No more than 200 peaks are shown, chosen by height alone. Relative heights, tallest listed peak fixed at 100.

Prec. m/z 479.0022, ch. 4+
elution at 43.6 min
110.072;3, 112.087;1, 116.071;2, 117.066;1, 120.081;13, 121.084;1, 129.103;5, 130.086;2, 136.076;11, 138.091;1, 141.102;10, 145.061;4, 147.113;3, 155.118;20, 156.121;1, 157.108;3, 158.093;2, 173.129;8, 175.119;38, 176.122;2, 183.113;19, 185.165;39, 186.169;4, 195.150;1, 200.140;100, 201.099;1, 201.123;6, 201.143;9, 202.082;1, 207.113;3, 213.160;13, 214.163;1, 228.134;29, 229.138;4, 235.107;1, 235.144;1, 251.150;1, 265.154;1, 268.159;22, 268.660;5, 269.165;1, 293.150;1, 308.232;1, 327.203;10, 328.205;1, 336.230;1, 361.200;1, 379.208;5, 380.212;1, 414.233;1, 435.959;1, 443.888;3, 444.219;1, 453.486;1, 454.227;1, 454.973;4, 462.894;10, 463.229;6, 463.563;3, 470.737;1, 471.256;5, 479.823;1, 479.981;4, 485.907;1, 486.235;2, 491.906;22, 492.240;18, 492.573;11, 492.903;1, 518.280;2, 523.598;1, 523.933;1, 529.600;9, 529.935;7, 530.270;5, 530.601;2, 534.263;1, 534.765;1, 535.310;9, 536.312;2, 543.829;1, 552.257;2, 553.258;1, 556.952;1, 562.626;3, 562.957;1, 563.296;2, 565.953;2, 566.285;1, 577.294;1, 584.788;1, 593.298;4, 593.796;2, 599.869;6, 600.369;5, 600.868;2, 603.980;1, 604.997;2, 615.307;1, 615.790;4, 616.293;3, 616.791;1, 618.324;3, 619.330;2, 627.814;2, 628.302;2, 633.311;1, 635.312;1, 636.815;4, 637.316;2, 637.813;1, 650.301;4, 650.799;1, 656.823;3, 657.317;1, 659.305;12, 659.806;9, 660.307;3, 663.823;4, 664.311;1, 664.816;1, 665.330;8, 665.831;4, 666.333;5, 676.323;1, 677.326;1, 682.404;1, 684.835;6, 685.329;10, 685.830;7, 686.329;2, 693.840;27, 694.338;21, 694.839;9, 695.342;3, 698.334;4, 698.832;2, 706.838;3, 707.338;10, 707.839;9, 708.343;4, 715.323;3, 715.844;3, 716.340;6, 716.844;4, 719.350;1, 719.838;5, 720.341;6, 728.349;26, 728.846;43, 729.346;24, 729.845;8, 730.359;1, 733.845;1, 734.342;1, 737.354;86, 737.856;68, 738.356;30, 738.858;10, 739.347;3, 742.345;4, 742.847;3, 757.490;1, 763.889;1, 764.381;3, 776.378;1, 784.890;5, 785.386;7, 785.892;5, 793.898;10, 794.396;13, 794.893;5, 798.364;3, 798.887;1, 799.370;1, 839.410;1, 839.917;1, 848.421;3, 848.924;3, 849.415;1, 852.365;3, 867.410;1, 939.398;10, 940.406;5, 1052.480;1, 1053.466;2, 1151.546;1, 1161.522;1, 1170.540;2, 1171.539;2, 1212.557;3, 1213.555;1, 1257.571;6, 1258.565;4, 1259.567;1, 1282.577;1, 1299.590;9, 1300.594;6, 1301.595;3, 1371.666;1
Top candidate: NIVLSGGSTMFRDFGRR
Confidence in the match: 0.99
Modified residues: none
Calculated mass: 1911.9737 Da
Precursor mass error: +3.1 ppm
Protein match: Actin-related protein 3 (ACTR3, P61158)
Protein positions: 318-334
Species: Homo sapiens
Order not shown by the fragments: N1-I2, T9-D13, G15-R16
Identified fragments: 200.140 (a2), 737.354 (y13++), 737.856 (y13++ M+1), 728.846 (y13-NH3++), 185.165 (internal IV-CO), 175.119 (y1), 738.356 (y13++ M+2), 228.134 (b2), 693.840 (y12++), 728.349 (y13-H2O++), 729.346 (y13-NH3++ M+1), 491.906 (y13+++), 268.159 (y4++), 694.338 (y12++ M+1), 183.113 (internal LS-H2O), 492.240 (y13+++ M+1), 213.160 (internal IV), 120.081 (imm F), 794.396 (y14++ M+1), 492.573 (y13+++ M+2), 685.329 (y12-NH3++), 327.203 (b3), 462.894 (y12+++), 793.898 (y14++), 738.858 (y13++ M+3), 694.839 (y12++ M+2), 535.310 (y4), 529.600 (y14+++), 201.143 (a2 M+1), 729.845 (y13-NH3++ M+2), 665.330 (y11++), 173.129 (internal LS-CO), 685.830 (y12-NH3++ M+1), 529.935 (y14+++ M+1), 785.386 (y14-NH3++), 463.229 (y12+++ M+1), 684.835 (y12-H2O++), 201.123 (internal LS), 785.892 (y14-NH3++ M+1), 794.893 (y14++ M+2), 666.333 (y11++ M+2), 268.660 (y4++ M+1), 530.270 (y14+++ M+2), 784.890 (y14-H2O++), 186.169 (internal IV-CO M+1), 665.831 (y11++ M+1), 636.815 (y10++), 145.061 (internal SG), 593.298 (y9++), 229.138 (b2 M+1), 443.888 (y11+++), 562.626 (y15+++), 157.108 (y1-H2O), 463.563 (y12+++ M+2), 695.342 (y12++ M+3), 686.329 (y12-NH3++ M+2), 530.601 (y14+++ M+3), 176.122 (y1 M+1), 130.086 (y3+++), 536.312 (y4 M+1), 518.280 (y4-NH3), 158.093 (y1-NH3), 637.316 (y10++ M+1), 627.814 (y10-H2O++), 593.796 (y9++ M+1), 628.302 (y10-NH3++), 563.296 (y15+++ M+2), 444.219 (y11+++ M+1), 214.163 (internal IV M+1), 202.082 (internal SGG), 584.788 (y9-NH3++), 492.903 (y13+++ M+3), 328.205 (b3 M+1), 112.087 (imm R-NH3), 534.263 (y8-NH3++), 534.765 (y8-NH3++ M+1), 117.066 (internal SG-CO), 637.813 (y10++ M+2), 633.311 (y5-NH3), 562.957 (y15+++ M+1), 361.200 (internal FGR), 121.084 (imm F M+1)

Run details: The sample is from Homo sapiens. Proteins were digested with trypsin. Fragmentation: HCD.